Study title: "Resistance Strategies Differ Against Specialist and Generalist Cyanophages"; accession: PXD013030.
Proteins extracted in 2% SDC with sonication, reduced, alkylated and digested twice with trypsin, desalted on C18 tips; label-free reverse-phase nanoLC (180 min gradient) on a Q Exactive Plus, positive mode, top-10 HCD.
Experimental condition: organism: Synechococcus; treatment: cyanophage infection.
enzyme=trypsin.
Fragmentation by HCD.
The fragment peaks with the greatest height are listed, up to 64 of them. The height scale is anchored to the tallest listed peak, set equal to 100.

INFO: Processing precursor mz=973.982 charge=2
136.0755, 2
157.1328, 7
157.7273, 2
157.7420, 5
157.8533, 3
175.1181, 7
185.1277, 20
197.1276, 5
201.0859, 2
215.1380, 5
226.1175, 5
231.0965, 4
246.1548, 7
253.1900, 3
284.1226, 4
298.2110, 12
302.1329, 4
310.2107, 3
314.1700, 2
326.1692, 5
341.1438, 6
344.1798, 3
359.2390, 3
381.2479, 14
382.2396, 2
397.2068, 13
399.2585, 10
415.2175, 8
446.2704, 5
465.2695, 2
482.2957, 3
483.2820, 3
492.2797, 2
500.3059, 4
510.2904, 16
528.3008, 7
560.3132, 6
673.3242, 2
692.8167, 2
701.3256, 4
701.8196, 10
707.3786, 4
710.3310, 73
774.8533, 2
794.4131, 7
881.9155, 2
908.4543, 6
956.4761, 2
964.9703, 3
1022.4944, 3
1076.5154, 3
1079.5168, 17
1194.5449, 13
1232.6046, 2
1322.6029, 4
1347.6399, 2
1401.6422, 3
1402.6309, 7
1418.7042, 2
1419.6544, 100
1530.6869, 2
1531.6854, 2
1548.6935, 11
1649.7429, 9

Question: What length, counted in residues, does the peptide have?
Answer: The peptide is 18 residues long.

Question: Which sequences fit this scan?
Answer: ALLTEPQDGNNSFNSLAR
Confidence: 0.99

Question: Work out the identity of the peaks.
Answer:
m/z 157.1328: a2+
m/z 175.1181: y1+
m/z 185.1277: b2+
m/z 197.1276: int. LT-H2O
m/z 215.1380: int. LT
m/z 226.1175: int. PQ
m/z 231.0965: int. TE
m/z 246.1548: y2+
m/z 298.2110: b3+
m/z 326.1692: int. LTE-H2O
m/z 341.1438: int. PQD
m/z 344.1798: int. LTE
m/z 359.2390: y3+
m/z 381.2479: b4-H2O+
m/z 399.2585: b4+
m/z 446.2704: y4+
m/z 500.3059: a5+
m/z 510.2904: b5-H2O+
m/z 528.3008: b5+
m/z 560.3132: y5+
m/z 701.3256: y13-H2O++
m/z 701.8196: y13-NH3++
m/z 707.3786: y6+
m/z 710.3310: y13++
m/z 774.8533: y14++
m/z 794.4131: y7+
m/z 881.9155: y16++
m/z 908.4543: y8+
m/z 964.9703: precursor-H2O++
m/z 1022.4944: y9+
m/z 1079.5168: y10+
m/z 1194.5449: y11+
m/z 1322.6029: y12+
m/z 1401.6422: y13-H2O+
m/z 1402.6309: y13-NH3+
m/z 1419.6544: y13+
m/z 1530.6869: y14-H2O+
m/z 1531.6854: y14-H2O+ iso1
m/z 1548.6935: y14+
m/z 1649.7429: y15+